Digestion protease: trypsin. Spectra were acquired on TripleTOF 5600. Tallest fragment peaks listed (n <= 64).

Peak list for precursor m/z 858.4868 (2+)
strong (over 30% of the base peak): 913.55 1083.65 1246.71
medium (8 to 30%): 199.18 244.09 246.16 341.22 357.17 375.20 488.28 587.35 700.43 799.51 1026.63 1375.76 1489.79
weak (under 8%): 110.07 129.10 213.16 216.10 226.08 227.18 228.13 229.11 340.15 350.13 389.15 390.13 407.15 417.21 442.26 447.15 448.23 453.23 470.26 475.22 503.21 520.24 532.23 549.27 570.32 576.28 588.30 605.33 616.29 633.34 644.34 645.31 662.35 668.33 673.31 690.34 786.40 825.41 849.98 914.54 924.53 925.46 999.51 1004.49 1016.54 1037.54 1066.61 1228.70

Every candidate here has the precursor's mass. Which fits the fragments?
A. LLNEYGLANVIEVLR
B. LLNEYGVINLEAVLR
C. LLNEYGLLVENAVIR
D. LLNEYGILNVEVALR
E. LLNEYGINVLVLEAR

Answer: E, LLNEYGINVLVLEAR. b and y ions matched to peaks: 11 for A, 13 for B, 11 for C, 12 for D and 19 for E.

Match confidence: 0.99
Ion assignments:
1083.65  y_10
913.55  y_8
1246.71  y_11
700.43  y_6
1375.76  y_12
1489.79  y_13
1026.63  y_9
244.09  int. NE
488.28  y_4
246.16  y_2
587.35  y_5
341.22  b_3
799.51  y_7
199.18  a_2
357.17  int. LNE
375.20  y_3
407.15  int. NEY
470.26  b_4
227.18  b_2
673.31  b_6-NH3
690.34  b_6
1228.70  b_11
605.33  a_5
999.51  b_9-NH3
520.24  int. LNEY
350.13  int. EYG
213.16  int. VL
216.10  int. NE-CO
633.34  b_5
786.40  b_7-NH3
1066.61  y_10-NH3
1016.54  b_9
662.35  a_6
616.29  b_5-NH3
849.98  precursor-NH3²⁺
389.15  int. NEY-H2O
442.26  a_4
453.23  b_4-NH3
570.32  y_5-NH3